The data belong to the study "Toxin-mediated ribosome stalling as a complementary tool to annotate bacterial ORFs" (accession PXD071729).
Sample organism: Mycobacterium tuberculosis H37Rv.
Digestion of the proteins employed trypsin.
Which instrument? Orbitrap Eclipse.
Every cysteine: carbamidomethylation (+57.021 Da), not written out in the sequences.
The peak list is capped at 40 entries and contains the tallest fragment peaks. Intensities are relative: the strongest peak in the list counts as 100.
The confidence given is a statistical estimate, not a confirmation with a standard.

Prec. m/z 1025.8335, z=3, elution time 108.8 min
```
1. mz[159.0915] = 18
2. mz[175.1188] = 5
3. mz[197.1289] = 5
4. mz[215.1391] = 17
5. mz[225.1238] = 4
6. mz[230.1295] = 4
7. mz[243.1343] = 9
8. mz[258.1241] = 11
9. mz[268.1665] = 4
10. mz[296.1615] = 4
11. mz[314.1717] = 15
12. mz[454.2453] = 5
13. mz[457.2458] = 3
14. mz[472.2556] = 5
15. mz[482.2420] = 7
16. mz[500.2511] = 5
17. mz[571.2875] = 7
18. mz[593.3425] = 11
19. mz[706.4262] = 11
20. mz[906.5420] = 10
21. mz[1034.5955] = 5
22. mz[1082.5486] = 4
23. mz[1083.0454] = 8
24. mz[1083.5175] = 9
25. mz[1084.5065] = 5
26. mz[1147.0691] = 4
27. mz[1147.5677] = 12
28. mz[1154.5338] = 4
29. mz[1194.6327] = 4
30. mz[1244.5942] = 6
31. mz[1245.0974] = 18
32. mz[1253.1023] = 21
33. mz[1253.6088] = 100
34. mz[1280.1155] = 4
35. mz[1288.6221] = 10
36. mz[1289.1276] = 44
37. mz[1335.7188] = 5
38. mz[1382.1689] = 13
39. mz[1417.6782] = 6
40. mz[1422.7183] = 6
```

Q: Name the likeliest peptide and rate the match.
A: ELAWAPDEIREEVDNNCQSILGYVVR (high)

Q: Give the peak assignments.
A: y1 +R at 175.1188, y5 at 593.3425, y6 +L at 706.4262, y8 +SI at 906.5420, y9 +Q at 1034.5955, y10 +C at 1194.6327, y12 +NN at 1422.7183, y18^2 at 1082.5486, y19^2 +E at 1147.0691, y21^2 +PD at 1253.1023, y22^2 +A at 1288.6221, b2 +EL at 243.1343, b3 +A at 314.1717, b4 +W at 500.2511, b5 +A at 571.2875, y21-NH3^2 at 1244.5942, y22-NH3^2 at 1280.1155, b2-H2O at 225.1238, b3-H2O at 296.1615, b4-H2O at 482.2420, a2 at 215.1391, a4 at 472.2556, AW-CO internal at 230.1295, AW internal at 258.1241, W immonium at 159.0915, y18^2+i at 1083.0454, y19^2+i at 1147.5677, y21-NH3^2+i at 1245.0974